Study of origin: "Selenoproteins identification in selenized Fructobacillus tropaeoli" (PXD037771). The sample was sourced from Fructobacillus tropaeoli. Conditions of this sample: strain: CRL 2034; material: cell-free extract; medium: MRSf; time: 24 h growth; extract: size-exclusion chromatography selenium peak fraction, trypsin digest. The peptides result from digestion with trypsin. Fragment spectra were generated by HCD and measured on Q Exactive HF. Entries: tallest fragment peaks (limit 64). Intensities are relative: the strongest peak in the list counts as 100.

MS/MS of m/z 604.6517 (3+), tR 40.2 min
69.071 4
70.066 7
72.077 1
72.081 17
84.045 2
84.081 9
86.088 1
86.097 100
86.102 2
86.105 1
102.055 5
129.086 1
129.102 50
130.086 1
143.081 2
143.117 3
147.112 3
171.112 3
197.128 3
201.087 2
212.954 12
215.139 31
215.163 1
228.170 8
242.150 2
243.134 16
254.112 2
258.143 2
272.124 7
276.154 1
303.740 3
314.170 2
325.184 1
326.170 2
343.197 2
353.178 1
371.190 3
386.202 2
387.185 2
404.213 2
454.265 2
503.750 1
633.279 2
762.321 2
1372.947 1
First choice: IEAAVKPDLLENDQEK
Probability: 90%
Cleavages seen: 7 of 15; From protein: Glycine--tRNA ligase beta subunit (glyS, A0ABM9MSU6); Location: 594-609; Neutral mass: 1810.933 Da; Residues whose order the peaks leave open: I1-E2, A4-L10, N12-D13
Fragment annotation: 147.112 [y_1 +K]; 276.154 [y_2 +E]; 404.213 [y_3 +Q]; 633.279 [y_5 +ND]; 762.321 [y_6 +E]; 243.134 [b_2 +IE]; 314.170 [b_3 +A]; 129.102 [y_1-H2O]; 130.086 [y_1-NH3]; 258.143 [y_2-H2O]; 386.202 [y_3-H2O]; 387.185 [y_3-NH3]; 215.139 [a_2]; 143.081 [int. AA]; 143.117 [int. AV-CO]; 171.112 [int. AV]; 201.087 [int. EA]; 228.170 [int. VK]; 242.150 [int. AAV]; 254.112 [int. EAA-H2O]; 272.124 [int. EAA]; 326.170 [int. PDL]; 371.190 [int. EAAV]; 454.265 [int. KPDL]; 70.066 [immonium P]; 72.081 [immonium V]; 84.045 [immonium E-H2O]; 84.081 [immonium K-NH3]; 86.097 [immonium L/I]; 102.055 [immonium E]